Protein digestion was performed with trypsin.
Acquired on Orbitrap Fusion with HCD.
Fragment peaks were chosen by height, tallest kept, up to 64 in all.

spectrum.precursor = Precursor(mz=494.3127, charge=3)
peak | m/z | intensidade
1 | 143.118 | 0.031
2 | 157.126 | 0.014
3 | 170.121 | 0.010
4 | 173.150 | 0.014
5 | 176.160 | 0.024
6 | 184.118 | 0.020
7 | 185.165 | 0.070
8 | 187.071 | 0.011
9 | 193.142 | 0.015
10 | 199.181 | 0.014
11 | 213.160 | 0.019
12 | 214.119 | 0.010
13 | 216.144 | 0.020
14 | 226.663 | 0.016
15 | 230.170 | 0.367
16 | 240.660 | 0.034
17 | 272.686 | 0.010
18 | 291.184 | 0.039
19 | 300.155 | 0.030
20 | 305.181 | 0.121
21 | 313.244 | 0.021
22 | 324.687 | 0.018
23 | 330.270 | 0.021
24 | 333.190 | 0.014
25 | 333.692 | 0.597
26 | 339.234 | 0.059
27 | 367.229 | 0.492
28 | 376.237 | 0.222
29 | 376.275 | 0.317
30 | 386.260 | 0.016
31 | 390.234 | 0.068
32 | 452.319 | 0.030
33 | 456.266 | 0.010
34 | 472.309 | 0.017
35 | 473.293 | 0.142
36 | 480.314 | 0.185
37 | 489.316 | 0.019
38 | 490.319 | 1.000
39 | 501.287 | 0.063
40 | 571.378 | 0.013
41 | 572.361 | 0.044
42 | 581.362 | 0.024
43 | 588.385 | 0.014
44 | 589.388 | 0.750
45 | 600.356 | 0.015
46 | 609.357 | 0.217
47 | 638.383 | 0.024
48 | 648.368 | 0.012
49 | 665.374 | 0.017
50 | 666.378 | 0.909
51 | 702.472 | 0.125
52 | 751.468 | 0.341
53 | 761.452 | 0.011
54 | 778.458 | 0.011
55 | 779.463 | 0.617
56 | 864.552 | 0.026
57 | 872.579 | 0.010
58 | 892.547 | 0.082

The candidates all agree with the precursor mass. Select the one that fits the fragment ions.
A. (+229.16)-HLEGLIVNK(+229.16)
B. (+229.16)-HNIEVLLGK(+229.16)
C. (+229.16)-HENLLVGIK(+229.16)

Option A.

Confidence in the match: 0.99
Assigned peaks: 184.118 b(1)²⁺, 185.165 internal IV-CO, 187.071 internal EG, 213.160 internal IV, 214.119 internal VN, 230.170 intact tag, 240.660 b(2)²⁺, 300.155 internal LEG, 305.181 b(3)²⁺, 324.687 b(4)-H2O²⁺, 333.692 b(4)²⁺, 339.234 a(1), 367.229 b(1), 376.275 y(1), 390.234 b(5)²⁺, 452.319 a(2), 472.309 y(2)-H2O, 473.293 y(2)-NH3, 480.314 b(2), 490.319 y(2), 571.378 y(3)-H2O, 572.361 y(3)-NH3, 581.362 a(3), 589.388 y(3), 609.357 b(3), 638.383 a(4), 648.368 b(4)-H2O, 666.378 b(4), 702.472 y(4), 751.468 a(5), 761.452 b(5)-H2O, 779.463 b(5), 864.552 a(6), 872.579 y(6), 892.547 b(6)